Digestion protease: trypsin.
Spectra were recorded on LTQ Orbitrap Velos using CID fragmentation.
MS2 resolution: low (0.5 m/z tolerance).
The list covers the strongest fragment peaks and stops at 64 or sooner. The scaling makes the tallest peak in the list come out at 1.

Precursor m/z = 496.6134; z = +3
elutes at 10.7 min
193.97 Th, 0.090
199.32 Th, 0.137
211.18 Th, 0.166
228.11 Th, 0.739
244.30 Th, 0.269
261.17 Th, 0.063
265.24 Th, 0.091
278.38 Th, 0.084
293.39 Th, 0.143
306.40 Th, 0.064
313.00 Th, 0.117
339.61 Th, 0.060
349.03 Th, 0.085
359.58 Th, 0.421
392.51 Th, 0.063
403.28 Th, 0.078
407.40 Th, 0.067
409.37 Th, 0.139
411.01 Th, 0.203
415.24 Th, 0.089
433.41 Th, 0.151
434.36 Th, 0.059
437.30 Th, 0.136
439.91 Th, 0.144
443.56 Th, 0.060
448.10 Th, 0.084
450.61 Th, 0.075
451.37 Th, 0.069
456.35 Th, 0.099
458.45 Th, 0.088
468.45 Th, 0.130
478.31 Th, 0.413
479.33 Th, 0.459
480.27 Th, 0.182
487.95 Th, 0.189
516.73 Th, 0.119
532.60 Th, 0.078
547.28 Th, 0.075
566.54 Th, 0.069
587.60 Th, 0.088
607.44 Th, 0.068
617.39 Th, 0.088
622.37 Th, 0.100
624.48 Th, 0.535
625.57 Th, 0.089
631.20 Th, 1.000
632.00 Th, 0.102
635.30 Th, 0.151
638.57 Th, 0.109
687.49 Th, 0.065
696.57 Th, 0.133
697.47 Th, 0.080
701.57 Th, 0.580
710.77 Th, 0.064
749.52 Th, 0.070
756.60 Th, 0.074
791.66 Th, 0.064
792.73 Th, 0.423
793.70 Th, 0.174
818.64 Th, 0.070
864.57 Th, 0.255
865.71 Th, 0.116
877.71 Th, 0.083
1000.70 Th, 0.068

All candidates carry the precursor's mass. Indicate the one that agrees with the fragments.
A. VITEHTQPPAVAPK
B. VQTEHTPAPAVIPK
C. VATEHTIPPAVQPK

B = VQTEHTPAPAVIPK. Matches among the b and y ions: 5 for A, 14 for B and 2 for C.

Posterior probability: 99%
Ion assignments: b2-NH3 (211.18), b2 (228.11), y2 (244.30), y6^2+ (313.00), y4 (456.35), b4 (458.45), b11^2+ (566.54), y6-NH3 (607.44), y6 (624.48), y6 13C (625.57), y12^2+ (631.20), b6 (696.57), b6 13C (697.47), y8 (792.73), y8 13C (793.70), b8 (864.57), b8 13C (865.71)